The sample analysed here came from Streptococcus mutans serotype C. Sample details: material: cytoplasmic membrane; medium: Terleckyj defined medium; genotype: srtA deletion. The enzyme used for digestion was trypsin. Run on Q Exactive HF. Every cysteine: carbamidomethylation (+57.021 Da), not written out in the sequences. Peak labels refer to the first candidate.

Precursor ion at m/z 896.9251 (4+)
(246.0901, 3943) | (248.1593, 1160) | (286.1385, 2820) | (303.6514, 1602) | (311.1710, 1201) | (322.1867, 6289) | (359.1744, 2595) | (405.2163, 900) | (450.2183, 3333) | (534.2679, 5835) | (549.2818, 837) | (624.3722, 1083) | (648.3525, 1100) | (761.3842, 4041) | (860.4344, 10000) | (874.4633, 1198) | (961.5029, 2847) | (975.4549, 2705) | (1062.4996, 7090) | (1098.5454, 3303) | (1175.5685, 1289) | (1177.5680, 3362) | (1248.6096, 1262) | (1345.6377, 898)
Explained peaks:
- 248.1593: y2 +TK
- 450.2183: y4 +SD
- 549.2818: y5 +V
- 648.3525: y6 +V
- 860.4344: y8 +PD
- 975.4549: y9 +D
- 1062.4996: y10 +S
- 1175.5685: y11 +L
- 246.0901: b2 +MN
- 359.1744: b3 +I
- 1345.6377: y24-17^2
Match: MNIYDQLQAVEDRYEELGELLSDPDVVSDTK 0.90
Calculated monoisotopic mass: 3583.6876 Da | Precursor error: -4.5 ppm | Bond coverage: 10 of 30 | Neutral mass: 3583.671 Da | Stretches of unproven order: M1-N2, Y4-L20, P24-D25, S28-D29, T30-K31
Apparently also in the isolation window: GLDFPNVTLVGVLNADTSLNLPDFR (3+, m/z 896.47): b3 286.1385, y2 322.1867, y4 534.2679, y8 961.5029, y11 1248.6096